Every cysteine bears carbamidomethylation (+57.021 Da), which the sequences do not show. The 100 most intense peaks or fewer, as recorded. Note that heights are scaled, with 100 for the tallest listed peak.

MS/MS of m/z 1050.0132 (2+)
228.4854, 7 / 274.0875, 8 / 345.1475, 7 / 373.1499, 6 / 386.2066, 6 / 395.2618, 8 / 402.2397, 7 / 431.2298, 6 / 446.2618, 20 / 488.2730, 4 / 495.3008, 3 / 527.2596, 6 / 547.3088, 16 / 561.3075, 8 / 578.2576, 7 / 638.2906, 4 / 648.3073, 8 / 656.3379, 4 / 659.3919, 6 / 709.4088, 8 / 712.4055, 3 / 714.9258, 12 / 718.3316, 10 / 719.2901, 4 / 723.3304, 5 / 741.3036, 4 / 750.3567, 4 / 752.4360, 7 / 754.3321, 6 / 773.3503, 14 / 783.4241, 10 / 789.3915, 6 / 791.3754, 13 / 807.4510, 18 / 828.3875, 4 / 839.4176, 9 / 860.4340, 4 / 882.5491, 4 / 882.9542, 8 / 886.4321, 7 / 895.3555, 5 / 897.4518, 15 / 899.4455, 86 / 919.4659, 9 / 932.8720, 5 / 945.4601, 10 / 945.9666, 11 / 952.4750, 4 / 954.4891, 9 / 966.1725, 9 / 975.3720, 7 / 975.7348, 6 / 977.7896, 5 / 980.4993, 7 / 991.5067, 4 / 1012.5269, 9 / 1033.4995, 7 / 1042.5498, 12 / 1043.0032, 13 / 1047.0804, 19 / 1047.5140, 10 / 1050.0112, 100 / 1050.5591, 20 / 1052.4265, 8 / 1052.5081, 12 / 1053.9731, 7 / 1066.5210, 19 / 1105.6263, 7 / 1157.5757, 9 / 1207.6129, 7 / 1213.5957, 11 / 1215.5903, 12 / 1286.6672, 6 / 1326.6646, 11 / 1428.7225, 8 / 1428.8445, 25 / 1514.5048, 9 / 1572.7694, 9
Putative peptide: ATEPQM[+15.9949]VLFNIYDDWLK
Reliability: 90%
Elemental formula: C97H143N21O29S | Error: +1.8 ppm | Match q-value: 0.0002 | Neutral mass: 2098.012 Da
Peaks accounted for: 1050.0112: parent(2+) | 899.4455: y14(2+) | 1066.5210: y8 | 773.3503: b7 | 1213.5957: y9 | 1326.6646: y10 | 1572.7694: y12 | 561.3075: y4 | 1033.4995: b9 | 886.4321: b8 | 952.4750: y7

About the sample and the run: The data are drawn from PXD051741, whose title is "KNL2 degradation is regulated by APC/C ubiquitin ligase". Material from Arabidopsis thaliana was analysed. Sample details: extract: IgG bead affinity purification, in-gel tryptic digest. Proteolysis: trypsin. Measured on maXis.